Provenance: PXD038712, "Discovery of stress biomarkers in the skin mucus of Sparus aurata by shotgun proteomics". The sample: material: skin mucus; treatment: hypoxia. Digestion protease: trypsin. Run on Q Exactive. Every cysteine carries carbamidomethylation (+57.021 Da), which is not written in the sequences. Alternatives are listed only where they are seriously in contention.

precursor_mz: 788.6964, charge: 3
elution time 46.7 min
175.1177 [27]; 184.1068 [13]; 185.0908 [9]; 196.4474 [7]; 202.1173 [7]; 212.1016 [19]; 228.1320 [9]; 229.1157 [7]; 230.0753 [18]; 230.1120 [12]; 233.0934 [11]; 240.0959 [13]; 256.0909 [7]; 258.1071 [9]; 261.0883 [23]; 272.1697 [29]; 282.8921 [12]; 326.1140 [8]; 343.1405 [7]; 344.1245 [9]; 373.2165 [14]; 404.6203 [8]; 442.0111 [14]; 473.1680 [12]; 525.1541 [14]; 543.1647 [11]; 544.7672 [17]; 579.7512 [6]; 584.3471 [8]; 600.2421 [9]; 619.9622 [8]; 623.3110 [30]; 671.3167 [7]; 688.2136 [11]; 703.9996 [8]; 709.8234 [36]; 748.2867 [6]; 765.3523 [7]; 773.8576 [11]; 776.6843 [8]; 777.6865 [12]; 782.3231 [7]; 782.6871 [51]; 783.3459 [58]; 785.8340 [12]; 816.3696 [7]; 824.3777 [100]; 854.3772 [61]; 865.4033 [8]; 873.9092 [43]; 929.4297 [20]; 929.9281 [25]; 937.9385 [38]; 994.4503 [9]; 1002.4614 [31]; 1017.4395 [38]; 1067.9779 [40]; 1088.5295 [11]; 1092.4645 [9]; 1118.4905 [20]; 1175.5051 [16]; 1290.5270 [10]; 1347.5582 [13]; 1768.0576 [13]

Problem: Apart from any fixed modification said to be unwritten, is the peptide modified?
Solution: No, nothing to report.

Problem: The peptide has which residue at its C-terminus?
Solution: Arginine, written R.

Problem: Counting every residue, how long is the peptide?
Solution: Peptide length = 19 residues.

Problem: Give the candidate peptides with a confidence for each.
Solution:
  QTMEQVTQSQDQIEEERER (prob. 0.99)

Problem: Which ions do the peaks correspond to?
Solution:
y13++: 824.3777
precursor-H2O+++: 782.6871
y14++: 873.9092
y17++: 1067.9779
y15++: 937.9385
y11++: 709.8234
y16++: 1002.4614
y1: 175.1177
y15-NH3++ isotope: 929.9281
int(ME): 261.0883
y15-NH3++: 929.4297
b2-H2O: 212.1016
y8++: 544.7672
int(EQ-H2O): 240.0959
b4-NH3: 473.1680
b2: 230.1120
y8: 1088.5295
int(TM): 233.0934
y12++: 773.8576
int(EQ): 258.1071
b5-H2O: 600.2421
b3-NH3: 344.1245
int(QV): 228.1320
y14-NH3++: 865.4033
b3-H2O: 343.1405
a2: 202.1173

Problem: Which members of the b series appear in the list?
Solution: b2.

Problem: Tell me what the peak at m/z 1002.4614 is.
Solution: That's y16++ at m/z 1002.4614, in other words the last 16 residues (EQVTQSQDQIEEERER), charge 2+.